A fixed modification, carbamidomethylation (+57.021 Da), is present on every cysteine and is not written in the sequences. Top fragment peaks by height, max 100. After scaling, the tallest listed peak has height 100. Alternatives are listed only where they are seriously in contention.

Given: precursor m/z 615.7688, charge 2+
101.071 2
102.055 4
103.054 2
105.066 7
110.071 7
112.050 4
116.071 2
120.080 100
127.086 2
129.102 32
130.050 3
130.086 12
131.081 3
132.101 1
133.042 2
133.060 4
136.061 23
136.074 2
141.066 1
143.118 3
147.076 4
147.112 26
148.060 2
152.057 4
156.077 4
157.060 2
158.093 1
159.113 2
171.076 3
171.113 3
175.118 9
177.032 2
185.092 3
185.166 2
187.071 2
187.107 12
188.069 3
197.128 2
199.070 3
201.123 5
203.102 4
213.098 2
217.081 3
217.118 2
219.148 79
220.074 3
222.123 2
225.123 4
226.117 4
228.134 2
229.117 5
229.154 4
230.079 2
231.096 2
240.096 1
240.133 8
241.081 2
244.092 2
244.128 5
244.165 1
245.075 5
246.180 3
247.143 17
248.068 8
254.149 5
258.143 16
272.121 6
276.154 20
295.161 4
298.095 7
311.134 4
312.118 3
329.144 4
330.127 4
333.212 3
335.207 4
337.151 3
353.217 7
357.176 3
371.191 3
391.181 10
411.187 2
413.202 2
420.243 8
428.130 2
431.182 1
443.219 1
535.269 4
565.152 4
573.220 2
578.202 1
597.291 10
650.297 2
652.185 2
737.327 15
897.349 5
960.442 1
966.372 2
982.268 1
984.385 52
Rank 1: FVSCSDDSSVK
Conf.: near certain, 99%
Runners-up: none in contention
Chemical formula: C50H79N13O21S
Mass error: -0.3 ppm
Matched intensity: 56%
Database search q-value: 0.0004
From protein: Probable cytosolic iron-sulfur protein assembly protein 1 (CIA1, A0AAV5QRZ1)
Residues: 243-253
Order not fixed by the main ion series: F1-V2
Marked peaks: 147.112 y1; 246.180 y2; 333.212 y3; 420.243 y4; 535.269 y5; 650.297 y6; 737.327 y7; 897.349 y8; 984.385 y9; 247.143 b2; 129.102 y1-H2O; 130.086 y1-NH3; 229.154 y2-NH3; 966.372 y9-H2O; 219.148 a2; 159.113 VS-CO internal; 187.107 VS internal; 220.074 SC-CO internal; 248.068 SC internal; 120.080 imm F; 133.042 imm C(cam)

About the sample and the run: organism=Saccharomycopsis capsularis. Sample details: strain: NRRL Y-17639; genotype: tRNA-Leu(CAG) deletion; material: cells; medium: YPD agar; time: 3 days vegetative growth. Proteolysis: trypsin. The experiment used Q Exactive as its mass spectrometer. Multiply charged fragments may be listed at their singly charged m/z, since the data were charge-deconvoluted.